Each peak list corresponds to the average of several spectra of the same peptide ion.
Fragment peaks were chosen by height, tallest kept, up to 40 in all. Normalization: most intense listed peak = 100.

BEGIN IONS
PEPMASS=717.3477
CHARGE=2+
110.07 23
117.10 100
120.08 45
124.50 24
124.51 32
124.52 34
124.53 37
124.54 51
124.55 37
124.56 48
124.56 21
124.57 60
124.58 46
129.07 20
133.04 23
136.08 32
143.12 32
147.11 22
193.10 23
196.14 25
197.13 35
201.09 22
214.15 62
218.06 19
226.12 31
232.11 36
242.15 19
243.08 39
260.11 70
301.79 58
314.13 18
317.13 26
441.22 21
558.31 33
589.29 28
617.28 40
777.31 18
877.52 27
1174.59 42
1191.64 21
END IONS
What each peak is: 110.07 -> Imm-H, 120.08 -> Imm-F, 133.04 -> Imm-C(cam), 232.11 -> a(2), 260.11 -> b(2), 317.13 -> b(3), 558.31 -> y(5), 1174.59 -> y(10)
Match: VC(+57.02)GFQFHPESIL (prob. 90%)
Modified residues: carbamidomethylation on C2 | Chemical formula: C66H96N16O18S | Matched intensity: 21% | Backbone bonds with an ion: 3 of 11 | Protein: Bifunctional protein TrpGD (trpGD, P00904) | Residues: 164-175 | Species: Escherichia coli

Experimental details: This one is from Escherichia coli. Fragmentation by HCD.